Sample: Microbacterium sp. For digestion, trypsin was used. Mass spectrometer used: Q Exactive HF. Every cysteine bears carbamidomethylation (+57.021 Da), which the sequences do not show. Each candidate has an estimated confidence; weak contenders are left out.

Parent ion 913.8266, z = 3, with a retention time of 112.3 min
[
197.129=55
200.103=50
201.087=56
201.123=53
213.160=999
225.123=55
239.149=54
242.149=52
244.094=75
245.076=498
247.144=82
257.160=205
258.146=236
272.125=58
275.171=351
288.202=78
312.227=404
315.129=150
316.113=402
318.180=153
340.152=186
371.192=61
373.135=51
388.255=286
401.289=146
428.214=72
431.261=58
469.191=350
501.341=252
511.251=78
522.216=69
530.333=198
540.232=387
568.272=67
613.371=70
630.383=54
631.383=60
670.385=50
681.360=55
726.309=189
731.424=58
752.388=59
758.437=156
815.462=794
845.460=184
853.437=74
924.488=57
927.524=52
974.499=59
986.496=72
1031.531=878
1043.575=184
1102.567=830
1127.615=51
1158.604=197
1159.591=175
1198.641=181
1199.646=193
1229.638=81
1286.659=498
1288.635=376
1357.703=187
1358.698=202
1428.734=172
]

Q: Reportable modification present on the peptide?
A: No.

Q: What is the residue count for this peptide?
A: Residues: 29.

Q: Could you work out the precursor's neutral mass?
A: 2738.458 Da [(m/z − 1.00728) × 3].

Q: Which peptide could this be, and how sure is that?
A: VIVFATGPAAEAAIAAGADEVGGAELIQK, 0.99

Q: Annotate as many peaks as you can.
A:
200.103,internal AAG
201.087,internal AE
213.160,b2
242.149,internal IQ
244.094,internal GAD
245.076,internal DE
247.144,internal VF
257.160,y2-H2O
258.146,y2-NH3
272.125,internal AAE
275.171,y2
312.227,b3
315.129,internal AGAD
316.113,internal ADE
318.180,internal VFA
371.192,internal GAEL
373.135,internal GADE
388.255,y3
501.341,y4
511.251,internal PAAEAA
530.333,b5
613.371,b6-H2O
630.383,y5
631.383,b6
670.385,b7-H2O
758.437,y7
815.462,y8
927.524,b10
1043.575,y10
1127.615,b12
1158.604,y11
1198.641,b13
1199.646,b13+i
1229.638,y12
1286.659,y13
1357.703,y14
1358.698,y14+i
1428.734,y15